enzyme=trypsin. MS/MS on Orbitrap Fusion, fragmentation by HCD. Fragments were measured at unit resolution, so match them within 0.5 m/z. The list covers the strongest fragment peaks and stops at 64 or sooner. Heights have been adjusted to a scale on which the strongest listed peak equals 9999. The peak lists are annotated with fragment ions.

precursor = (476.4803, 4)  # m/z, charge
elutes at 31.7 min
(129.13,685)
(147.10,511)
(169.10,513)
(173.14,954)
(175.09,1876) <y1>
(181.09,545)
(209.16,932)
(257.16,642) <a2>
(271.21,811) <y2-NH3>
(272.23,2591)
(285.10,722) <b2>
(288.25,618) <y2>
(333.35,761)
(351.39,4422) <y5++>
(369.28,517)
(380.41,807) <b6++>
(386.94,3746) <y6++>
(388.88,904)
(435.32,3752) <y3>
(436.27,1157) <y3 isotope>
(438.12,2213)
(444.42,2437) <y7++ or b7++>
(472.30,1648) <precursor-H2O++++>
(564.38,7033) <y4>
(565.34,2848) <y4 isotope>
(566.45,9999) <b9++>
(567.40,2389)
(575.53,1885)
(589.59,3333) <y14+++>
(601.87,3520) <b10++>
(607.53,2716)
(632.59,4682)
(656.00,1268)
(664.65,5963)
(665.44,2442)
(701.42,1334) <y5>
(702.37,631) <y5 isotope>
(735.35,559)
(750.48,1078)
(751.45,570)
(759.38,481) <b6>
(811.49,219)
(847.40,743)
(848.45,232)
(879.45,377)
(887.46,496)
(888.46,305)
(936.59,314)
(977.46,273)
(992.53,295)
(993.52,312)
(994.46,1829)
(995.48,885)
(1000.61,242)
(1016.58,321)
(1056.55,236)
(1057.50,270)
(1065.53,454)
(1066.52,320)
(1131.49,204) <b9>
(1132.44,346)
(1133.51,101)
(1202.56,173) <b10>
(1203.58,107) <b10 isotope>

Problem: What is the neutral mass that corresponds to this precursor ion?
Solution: M = (m/z − 1.00728) × 4 = 1901.892 Da.

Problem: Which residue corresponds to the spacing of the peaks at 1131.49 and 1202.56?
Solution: They sit 71.07 apart, and that matches alanine (A) (residue mass 71.04).

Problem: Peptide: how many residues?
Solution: 15 residues.

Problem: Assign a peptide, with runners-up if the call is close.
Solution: HFRFGNQEDAHEFLR (prob. 99%)